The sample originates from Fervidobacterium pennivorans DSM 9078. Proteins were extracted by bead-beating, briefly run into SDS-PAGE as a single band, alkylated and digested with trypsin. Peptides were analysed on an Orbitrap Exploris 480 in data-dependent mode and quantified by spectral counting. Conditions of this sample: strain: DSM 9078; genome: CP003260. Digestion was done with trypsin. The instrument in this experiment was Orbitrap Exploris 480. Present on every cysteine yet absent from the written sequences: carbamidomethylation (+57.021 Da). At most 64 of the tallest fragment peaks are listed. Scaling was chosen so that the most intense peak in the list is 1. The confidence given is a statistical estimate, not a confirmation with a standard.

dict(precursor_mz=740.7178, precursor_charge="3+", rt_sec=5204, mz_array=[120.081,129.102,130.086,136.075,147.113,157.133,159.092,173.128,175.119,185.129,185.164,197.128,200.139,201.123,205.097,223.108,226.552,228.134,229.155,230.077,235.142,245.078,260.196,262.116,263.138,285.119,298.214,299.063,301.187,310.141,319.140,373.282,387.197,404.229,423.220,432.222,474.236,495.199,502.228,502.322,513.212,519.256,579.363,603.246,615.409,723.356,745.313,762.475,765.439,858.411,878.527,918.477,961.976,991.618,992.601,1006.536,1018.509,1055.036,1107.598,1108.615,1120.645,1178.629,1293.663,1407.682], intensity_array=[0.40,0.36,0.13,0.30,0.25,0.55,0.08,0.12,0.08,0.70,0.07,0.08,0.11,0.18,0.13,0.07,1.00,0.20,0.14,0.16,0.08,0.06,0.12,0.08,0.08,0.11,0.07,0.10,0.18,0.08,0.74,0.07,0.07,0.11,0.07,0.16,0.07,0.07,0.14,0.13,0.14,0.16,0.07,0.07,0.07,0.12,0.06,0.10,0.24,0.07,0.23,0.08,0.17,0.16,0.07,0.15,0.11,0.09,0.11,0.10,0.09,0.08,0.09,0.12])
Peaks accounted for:
m/z 185.129: b2
m/z 157.133: a2
m/z 120.081: imm. F
m/z 129.102: y1-H2O
m/z 147.113: y1
m/z 961.976: y17++
m/z 1006.536: y8
m/z 502.322: y4
m/z 130.086: y1-NH3
m/z 260.196: y2
m/z 1407.682: y12
m/z 1018.509: y18++
m/z 1107.598: y9
m/z 762.475: y6
m/z 1293.663: y11
m/z 1178.629: y10
m/z 615.409: y5
m/z 373.282: y3
m/z 298.214: b3
Putative peptide: LALSGENKNDATDEFIELLK
Match confidence: high, 99%
Modifications: none; Calculated mass: 2219.1321 Da; Bond coverage: 13 of 19; Taxon: Fervidobacterium pennivorans; Precursor neutral mass: 2219.132 Da